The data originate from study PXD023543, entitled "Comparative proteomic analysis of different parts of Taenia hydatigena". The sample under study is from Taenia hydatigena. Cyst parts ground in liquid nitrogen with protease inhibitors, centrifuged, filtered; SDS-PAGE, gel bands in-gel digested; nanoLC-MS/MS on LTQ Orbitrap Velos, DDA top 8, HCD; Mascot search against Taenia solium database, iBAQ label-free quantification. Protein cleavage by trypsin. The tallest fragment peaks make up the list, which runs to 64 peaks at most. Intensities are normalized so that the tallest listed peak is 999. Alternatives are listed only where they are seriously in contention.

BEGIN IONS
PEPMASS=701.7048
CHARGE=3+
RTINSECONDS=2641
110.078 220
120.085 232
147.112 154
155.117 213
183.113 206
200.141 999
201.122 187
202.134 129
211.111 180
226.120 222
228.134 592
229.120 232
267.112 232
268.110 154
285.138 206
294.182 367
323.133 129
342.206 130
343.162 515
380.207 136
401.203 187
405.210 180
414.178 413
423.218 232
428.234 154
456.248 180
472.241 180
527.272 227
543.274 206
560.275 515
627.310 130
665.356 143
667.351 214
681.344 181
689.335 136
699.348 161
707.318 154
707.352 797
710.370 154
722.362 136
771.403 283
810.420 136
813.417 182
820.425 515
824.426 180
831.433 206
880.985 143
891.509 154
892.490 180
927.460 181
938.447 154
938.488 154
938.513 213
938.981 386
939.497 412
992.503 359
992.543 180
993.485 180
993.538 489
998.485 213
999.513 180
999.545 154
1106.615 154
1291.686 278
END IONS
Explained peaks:
- 147.112: y1 +K
- 294.182: y2 +F
- 423.218: y3 +E
- 560.275: y4 +H
- 707.352: y5 +F
- 820.425: y6 +L
- 992.503: y8 +TA
- 1291.686: y11 +DAL
- 824.426: y14++ +LDK
- 880.985: y15++ +L
- 938.488: y16++ +D
- 228.134: b2 +NI
- 343.162: b3 +D
- 456.248: b4 +L
- 927.460: b8
- 405.210: y3-H2O
- 689.335: y5-H2O
- 211.111: b2-NH3
- 200.141: a2
- 201.122: internal-ID-CO
- 229.120: internal-ID
- 401.203: internal-DALT
- 414.178: internal-FHE
- 472.241: internal-LDKD
Interpretation: NIDLLDKDALTALFHEFK
Confidence in the match: secure, 99%
Modified residues: none; Formula: C97H151N23O29; Calculated monoisotopic mass: 2102.1048 Da; Cleavages seen: 12 of 17; Residues whose order the peaks leave open: N1-I2, L5-K7, A9-L10, T11-A12